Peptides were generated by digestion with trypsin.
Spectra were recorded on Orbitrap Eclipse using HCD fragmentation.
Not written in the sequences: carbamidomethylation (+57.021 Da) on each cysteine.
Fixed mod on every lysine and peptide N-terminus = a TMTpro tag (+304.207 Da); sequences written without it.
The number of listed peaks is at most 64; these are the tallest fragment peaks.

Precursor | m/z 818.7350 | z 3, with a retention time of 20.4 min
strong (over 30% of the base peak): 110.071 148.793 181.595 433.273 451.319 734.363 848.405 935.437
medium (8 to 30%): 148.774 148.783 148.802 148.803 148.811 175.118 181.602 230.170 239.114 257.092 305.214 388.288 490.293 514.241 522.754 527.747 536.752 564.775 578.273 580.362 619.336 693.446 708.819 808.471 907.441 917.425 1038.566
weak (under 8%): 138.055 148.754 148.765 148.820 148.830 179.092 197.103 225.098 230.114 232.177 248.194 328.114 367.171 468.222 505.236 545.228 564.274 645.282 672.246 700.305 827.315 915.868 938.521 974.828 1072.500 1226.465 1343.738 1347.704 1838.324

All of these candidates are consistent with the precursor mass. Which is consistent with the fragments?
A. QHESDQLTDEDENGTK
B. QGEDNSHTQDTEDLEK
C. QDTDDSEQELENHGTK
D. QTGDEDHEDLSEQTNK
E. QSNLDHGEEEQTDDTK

B, sequence QGEDNSHTQDTEDLEK.

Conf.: confident, 99%
Peak labels: {"451.32": "y1", "580.36": "y2", "693.45": "y3", "808.47": "y4", "1038.57": "y6", "433.27": "b1", "490.29": "b2", "619.34": "b3", "734.36": "b4", "848.41": "b5", "935.44": "b6", "1072.50": "b7", "536.75": "b7++", "708.82": "b10++", "917.43": "b6-H2O", "527.75": "b7-H2O++", "578.27": "b8-H2O++", "700.31": "b10-NH3++", "907.44": "a6", "197.10": "int. SH-CO", "225.10": "int. SH", "230.11": "int. TQ", "239.11": "int. HT", "367.17": "int. HTQ", "110.07": "immonium H", "305.21": "tag ion"}